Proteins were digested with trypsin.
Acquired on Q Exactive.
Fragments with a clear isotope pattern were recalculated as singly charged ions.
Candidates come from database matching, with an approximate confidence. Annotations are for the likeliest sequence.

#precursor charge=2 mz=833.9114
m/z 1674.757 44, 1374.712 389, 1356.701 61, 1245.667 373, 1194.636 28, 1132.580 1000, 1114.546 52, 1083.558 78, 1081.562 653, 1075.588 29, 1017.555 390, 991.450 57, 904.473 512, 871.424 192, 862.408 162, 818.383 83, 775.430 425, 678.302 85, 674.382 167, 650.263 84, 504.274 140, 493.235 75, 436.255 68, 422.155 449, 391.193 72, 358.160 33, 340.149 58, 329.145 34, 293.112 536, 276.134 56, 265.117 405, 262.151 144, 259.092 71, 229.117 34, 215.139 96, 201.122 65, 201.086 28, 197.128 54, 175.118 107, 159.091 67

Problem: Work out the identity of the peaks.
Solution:
175.118 → y1 +R
262.151 → y2 +S
391.193 → y3 +E
504.274 → y4 +L
674.382 → y6 +GI
775.430 → y7 +T
904.473 → y8 +E
1017.555 → y9 +L
1132.580 → y10 +D
1245.667 → y11 +I
1374.712 → y12 +E
293.112 → b2 +YE
422.155 → b3 +E
650.263 → b5 +ID
1356.701 → y12-H2O
265.117 → a2
201.122 → int. ID-CO
229.117 → int. ID
259.092 → int. EE
340.149 → int. EID-H2O
358.160 → int. EID

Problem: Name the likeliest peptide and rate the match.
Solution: YEEIDLETGILESR, 99%

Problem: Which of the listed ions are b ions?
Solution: b2, b3 and b5.

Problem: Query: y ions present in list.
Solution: y1, y2, y3, y4, y6, y7, y8, y9, y10, y11 and y12.